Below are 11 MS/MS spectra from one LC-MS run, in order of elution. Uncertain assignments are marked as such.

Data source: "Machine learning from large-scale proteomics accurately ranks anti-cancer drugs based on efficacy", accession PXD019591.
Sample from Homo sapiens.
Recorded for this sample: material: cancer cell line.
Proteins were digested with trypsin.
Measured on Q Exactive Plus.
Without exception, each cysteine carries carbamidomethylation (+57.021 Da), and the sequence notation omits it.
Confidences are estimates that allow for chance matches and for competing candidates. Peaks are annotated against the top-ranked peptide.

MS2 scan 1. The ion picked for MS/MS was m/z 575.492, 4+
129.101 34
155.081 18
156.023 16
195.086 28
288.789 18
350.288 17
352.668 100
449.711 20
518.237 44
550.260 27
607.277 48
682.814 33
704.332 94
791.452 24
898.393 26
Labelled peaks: y6 = 550.260 | y7 = 607.277 | y8 = 704.332 | y8(2+) = 352.668 | y10(2+) = 449.711 | y11(2+) = 518.237 | y14(2+) = 682.814 | internal PG = 155.081 | internal HG = 195.086
Leading candidate: HS[+79.9663]TSQEGQDTIHGHPGSSSGGR
Confidence in the match: 65%
Could also be: HSTS[+79.9663]QEGQDTIHGHPGSSSGGR (15%); HST[+79.9663]SQEGQDTIHGHPGSSSGGR (10%)
The peaks do not settle the modification site.
From protein: Filaggrin (FLG, P20930) | Position in protein: 2452-2473

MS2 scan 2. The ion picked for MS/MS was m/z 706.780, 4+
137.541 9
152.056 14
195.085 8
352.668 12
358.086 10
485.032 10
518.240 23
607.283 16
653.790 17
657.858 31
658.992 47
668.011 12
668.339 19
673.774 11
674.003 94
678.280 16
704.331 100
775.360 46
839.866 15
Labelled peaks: y7 = 607.283 | y8 = 704.331 | y8(2+) = 352.668 | y11(2+) = 518.240 | y16(2+) = 775.360 | y17(2+) = 839.866
Leading candidate: DS[+79.9663]SRHS[+79.9663]TSQEGQDTIHGHPGSSSGGR
Confidence in the match: 5%
Could also be: DSS[+79.9663]RHS[+79.9663]TSQEGQDTIHGHPGSSSGGR (5%); DS[+79.9663]S[+79.9663]RHSTSQEGQDTIHGHPGSSSGGR (5%); DSSRHS[+79.9663]TS[+79.9663]QEGQDTIHGHPGSSSGGR (5%)
The peaks do not settle the modification site.

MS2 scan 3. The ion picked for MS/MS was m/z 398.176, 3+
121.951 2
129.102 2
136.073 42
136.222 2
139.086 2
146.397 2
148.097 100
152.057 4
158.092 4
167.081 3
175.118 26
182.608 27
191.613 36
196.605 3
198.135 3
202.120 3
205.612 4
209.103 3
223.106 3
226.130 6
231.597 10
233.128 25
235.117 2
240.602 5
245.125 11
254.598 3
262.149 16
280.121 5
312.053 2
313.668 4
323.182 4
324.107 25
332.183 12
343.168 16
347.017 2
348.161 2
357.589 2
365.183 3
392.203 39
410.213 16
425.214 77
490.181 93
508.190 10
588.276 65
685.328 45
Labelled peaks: y1 = 175.118 | y2 = 262.149 | y3 = 425.214 | y4 = 588.276 | y5 = 685.328 | y5(2+) = 343.168 | b2 = 324.107 | b4 = 508.190 | b4(2+) = 254.598 | y1-17 = 158.092 | y2-17 = 245.125 | b2-98 = 226.130 | b3-98 = 323.182 | b4-98 = 410.213 | b4-18 = 490.181 | b4-98(2+) = 205.612
Leading candidate: RS[+79.9663]PSPYYSR
Confidence in the match: 99%
Could also be: none found
PTMs: phosphorylation on S2 | Intensity explained: 55%

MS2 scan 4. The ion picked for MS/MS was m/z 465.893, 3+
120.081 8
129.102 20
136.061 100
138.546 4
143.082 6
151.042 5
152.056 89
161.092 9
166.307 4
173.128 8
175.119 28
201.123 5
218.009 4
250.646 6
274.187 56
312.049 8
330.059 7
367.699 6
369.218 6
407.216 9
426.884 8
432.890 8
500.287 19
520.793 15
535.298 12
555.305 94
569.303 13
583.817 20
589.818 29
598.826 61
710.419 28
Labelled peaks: y1 = 175.119 | y2 = 274.187 | y4 = 500.287 | y4(2+) = 250.646 | y6 = 710.419 | y9(2+) = 520.793 | y10-98(2+) = 555.305 | y11-98(2+) = 598.826 | a2 = 161.092
Leading candidate: TSS[+79.9663]SSRPLPEVR
Confidence in the match: 90%
Could also be: none found
PTMs: phosphorylation on S3 | Intensity explained: 46% | From protein: SH3 and PX domain-containing protein 2B (SH3PXD2B, A1X283) | Position in protein: 768-779

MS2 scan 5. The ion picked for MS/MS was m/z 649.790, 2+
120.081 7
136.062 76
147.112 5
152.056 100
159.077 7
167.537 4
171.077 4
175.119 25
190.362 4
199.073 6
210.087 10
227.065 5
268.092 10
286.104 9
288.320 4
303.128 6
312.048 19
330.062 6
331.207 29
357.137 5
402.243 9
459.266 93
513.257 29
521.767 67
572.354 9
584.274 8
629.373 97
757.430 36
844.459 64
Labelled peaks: y1 = 175.119 | y3 = 331.207 | y4 = 402.243 | y5 = 459.266 | y6 = 572.354 | y7 = 629.373 | y8 = 757.430 | y9 = 844.459 | b2 = 159.077 | y11-98(2+) = 521.767 | b4-98 = 357.137
Leading candidate: ASS[+79.9663]ESQGLGAGVR
Confidence in the match: 95%
Could also be: none found
PTMs: phosphorylation on S3 | Intensity explained: 59%

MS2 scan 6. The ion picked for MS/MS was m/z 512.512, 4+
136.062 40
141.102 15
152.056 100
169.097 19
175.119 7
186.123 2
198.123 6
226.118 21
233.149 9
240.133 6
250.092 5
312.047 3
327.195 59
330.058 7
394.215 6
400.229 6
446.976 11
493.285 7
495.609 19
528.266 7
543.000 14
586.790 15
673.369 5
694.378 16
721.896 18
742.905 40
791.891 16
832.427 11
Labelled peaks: y1 = 175.119 | y3 = 400.229 | y5(2+) = 327.195 | y13(2+) = 791.891 | y13(3+) = 528.266 | b2 = 169.097 | b3 = 240.133 | y12-98(2+) = 694.378 | y13-98(2+) = 742.905 | a2 = 141.102
Leading candidate: APAPQPPSLPDRS[+79.9663]PRPQR
Confidence in the match: 75%
Could also be: APAPQPPS[+79.9663]LPDRSPRPQR (10%)
The peaks do not settle the modification site.
From protein: Synaptopodin (SYNPO, Q8N3V7) | Position in protein: 513-530

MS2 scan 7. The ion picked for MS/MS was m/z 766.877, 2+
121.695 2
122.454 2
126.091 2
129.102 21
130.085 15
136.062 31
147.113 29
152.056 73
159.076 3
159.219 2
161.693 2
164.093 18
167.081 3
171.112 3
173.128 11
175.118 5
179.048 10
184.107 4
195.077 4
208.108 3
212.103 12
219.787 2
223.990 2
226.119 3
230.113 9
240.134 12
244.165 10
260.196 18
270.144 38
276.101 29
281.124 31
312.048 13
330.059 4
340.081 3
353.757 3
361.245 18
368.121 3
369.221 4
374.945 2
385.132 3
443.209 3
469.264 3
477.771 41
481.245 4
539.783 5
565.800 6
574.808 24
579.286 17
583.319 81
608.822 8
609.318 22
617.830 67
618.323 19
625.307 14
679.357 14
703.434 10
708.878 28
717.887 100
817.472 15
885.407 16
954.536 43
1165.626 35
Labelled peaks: y1 = 147.113 | y2 = 260.196 | y3 = 361.245 | y6 = 703.434 | y7 = 817.472 | y8 = 954.536 | y8(2+) = 477.771 | y10 = 1165.626 | y10(2+) = 583.319 | b3 = 368.121 | y1-18 = 129.102 | y1-17 = 130.085 | y10-17(2+) = 574.808 | y11-98(2+) = 617.830 | b3-98 = 270.144 | a2 = 173.128 | parent-98(2+) = 717.887 | internal PN-28 = 184.107 | internal PN = 212.103 | internal QT = 230.113
Leading candidate: SLS[+79.9663]PNHNTLQTLK
Confidence in the match: 98%
Could also be: none found
PTMs: phosphorylation on S3 | Intensity explained: 57% | From protein: E3 ubiquitin-protein ligase MYCBP2 (MYCBP2, O75592) | Position in protein: 2787-2799

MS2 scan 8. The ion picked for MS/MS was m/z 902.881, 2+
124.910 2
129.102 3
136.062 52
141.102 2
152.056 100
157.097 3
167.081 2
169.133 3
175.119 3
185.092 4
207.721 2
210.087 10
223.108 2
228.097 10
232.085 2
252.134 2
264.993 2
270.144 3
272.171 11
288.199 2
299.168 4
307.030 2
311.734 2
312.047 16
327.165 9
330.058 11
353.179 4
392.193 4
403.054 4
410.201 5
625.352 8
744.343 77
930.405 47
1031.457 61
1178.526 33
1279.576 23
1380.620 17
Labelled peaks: y1 = 175.119 | y2 = 272.171 | y6 = 744.343 | y8 = 930.405 | y9 = 1031.457 | y10 = 1178.526 | y11 = 1279.576 | y12 = 1380.620 | b3-98 = 228.097 | b4-98 = 327.165
Leading candidate: ASS[+79.9663]VTTFTGEPNTCPR
Confidence in the match: 65%
Could also be: AS[+79.9663]SVTTFTGEPNTCPR (35%)
The peaks do not settle the modification site.
From protein: Cysteine-rich protein 2 (CRIP2, P52943) | Position in protein: 113-128

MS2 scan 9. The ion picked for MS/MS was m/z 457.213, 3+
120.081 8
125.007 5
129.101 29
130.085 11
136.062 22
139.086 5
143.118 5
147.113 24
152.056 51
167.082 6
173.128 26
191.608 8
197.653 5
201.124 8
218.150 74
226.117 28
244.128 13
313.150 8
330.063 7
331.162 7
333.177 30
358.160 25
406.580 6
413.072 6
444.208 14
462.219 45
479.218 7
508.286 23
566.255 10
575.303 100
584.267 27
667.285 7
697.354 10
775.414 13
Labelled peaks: y1 = 147.113 | y2 = 218.150 | y3 = 333.177 | y4 = 462.219 | y5 = 575.303 | y7 = 775.414 | b2 = 244.128 | y1-18 = 129.101 | y1-17 = 130.085 | y2-17 = 201.124 | y4-18 = 444.208 | b2-18 = 226.117 | b3-98 = 313.150 | b6-98 = 584.267 | b7-98 = 697.354 | internal LED = 358.160
Leading candidate: DKS[+79.9663]PSSLLEDAK
Confidence in the match: 50%
Could also be: DKSPS[+79.9663]SLLEDAK (35%); DKSPSS[+79.9663]LLEDAK (10%)
The peaks do not settle the modification site.
From protein: Tyrosine-protein kinase ABL2 (ABL2, P42684) | Position in protein: 629-640

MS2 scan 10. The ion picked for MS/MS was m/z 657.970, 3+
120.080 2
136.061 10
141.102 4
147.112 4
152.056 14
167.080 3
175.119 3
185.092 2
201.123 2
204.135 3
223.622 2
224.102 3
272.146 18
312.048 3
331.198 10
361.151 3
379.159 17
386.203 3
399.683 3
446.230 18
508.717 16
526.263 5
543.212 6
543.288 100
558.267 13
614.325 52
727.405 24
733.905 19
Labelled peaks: y1 = 175.119 | y4 = 446.230 | y4(2+) = 223.622 | y5 = 543.288 | y5(2+) = 272.146 | y6 = 614.325 | y7 = 727.405 | b2 = 185.092 | y5-17 = 526.263 | b2-18 = 167.080
Leading candidate: SPEHQPSAMS[+79.9663]LLAPPSSR
Confidence in the match: 35%
Could also be: S[+79.9663]PEHQPSAMSLLAPPSSR (30%); SPEHQPS[+79.9663]AMSLLAPPSSR (25%)
The peaks do not settle the modification site.
From protein: Citron Rho-interacting kinase (CIT, O14578) | Position in protein: 1322-1339

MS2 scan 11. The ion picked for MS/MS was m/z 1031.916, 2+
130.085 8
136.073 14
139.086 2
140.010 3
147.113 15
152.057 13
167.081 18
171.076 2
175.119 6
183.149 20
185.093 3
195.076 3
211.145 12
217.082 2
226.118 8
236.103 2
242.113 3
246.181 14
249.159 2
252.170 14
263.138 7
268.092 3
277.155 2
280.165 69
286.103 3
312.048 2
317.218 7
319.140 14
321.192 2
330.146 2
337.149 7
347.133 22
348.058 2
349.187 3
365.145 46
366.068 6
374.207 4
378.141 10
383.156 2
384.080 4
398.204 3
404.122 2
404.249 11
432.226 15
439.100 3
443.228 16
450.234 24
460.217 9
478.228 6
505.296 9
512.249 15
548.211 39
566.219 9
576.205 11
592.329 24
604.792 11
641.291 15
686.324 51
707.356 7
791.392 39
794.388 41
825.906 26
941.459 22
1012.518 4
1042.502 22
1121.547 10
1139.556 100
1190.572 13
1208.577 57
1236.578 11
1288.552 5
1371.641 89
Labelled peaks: y1 = 147.113 | y2 = 246.181 | y3 = 317.218 | y4 = 404.249 | y5 = 505.296 | y6 = 592.329 | y7 = 707.356 | y8 = 794.388 | y9 = 941.459 | y10 = 1042.502 | y11 = 1139.556 | b2 = 217.082 | b3 = 384.080 | y1-17 = 130.085 | y11-18 = 1121.547 | y12-98 = 1208.577 | y12-18 = 1288.552 | y12-98(2+) = 604.792 | y13-98 = 1371.641 | y13-98(2+) = 686.324 | y15-98(2+) = 791.392 | b3-98 = 286.103 | b3-18 = 366.068 | b4-98 = 383.156 | b5-18 = 576.205 | internal PL-28 = 183.149 | internal PL = 211.145 | internal LY-28 = 249.159 | internal LY = 277.155 | internal PLY = 374.207 | internal S[+79.9663]PL = 378.141 | imm(Y) = 136.073
Leading candidate: ESS[+79.9663]PLYS[+79.9663]PTFSDSTSAVK
Confidence in the match: 95%
Could also be: none found
PTMs: phosphorylation on S3 and phosphorylation on S7 | Intensity explained: 58% | From protein: Microtubule-associated protein 1B (MAP1B, P46821) | Position in protein: 1791-1808